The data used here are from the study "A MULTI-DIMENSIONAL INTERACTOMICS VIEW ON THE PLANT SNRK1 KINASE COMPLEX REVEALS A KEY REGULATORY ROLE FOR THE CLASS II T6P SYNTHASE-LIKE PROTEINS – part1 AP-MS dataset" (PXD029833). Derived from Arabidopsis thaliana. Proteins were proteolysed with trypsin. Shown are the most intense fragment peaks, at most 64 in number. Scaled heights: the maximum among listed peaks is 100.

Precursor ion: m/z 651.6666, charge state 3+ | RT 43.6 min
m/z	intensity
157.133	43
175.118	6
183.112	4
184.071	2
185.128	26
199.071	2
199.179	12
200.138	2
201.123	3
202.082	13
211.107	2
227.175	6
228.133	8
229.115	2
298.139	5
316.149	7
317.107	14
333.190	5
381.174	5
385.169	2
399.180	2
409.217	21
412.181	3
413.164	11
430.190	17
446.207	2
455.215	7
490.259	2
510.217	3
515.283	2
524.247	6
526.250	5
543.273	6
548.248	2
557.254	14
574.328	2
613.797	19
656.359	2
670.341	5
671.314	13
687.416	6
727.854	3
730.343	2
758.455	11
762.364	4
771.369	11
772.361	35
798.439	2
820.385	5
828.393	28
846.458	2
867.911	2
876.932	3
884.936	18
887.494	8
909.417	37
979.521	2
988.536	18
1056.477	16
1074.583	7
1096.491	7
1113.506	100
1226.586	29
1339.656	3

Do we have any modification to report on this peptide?
No.

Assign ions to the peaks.
175.12 = y1+ +R, 409.22 = y3+ +YA, 524.25 = y4+ +D, 671.31 = y5+ +F, 772.36 = y6+ +T, 909.42 = y7+ +H, 455.22 = y7++, 1056.48 = y8+ +F, 1113.51 = y9+ +G, 557.25 = y9++, 1226.59 = y10+ +I, 613.80 = y10++, 1339.66 = y11+ +L, 670.34 = y11++, 727.85 = y12++ +D, 771.37 = y13++ +S, 828.39 = y14++ +N, 884.94 = y15++ +L, 185.13 = b2+ +AL, 446.21 = y7-H2O++, 1096.49 = y9-NH3+, 548.25 = y9-H2O++, 762.36 = y13-H2O++, 157.13 = a2+, 184.07 = int NS-H2O, 199.18 = int LL-CO, 200.14 = int LN-CO, 201.12 = int DL-CO, 202.08 = int NS, 227.18 = int LL, 228.13 = int LN, 229.12 = int DL, 298.14 = int SDL-H2O, 316.15 = int SDL, 317.11 = int NSD, 430.19 = int LNSD

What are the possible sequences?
{"ALLNSDLIGFHTFDYAR": "99%"}

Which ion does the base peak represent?
The annotation at m/z 1113.506 is y9+, which stands for the last 9 residues (GFHTFDYAR), charge 1+.

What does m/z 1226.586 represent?
m/z 1226.586 is assigned as y10+, that is, the last 10 residues (IGFHTFDYAR), charge 1+.

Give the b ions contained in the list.
b2.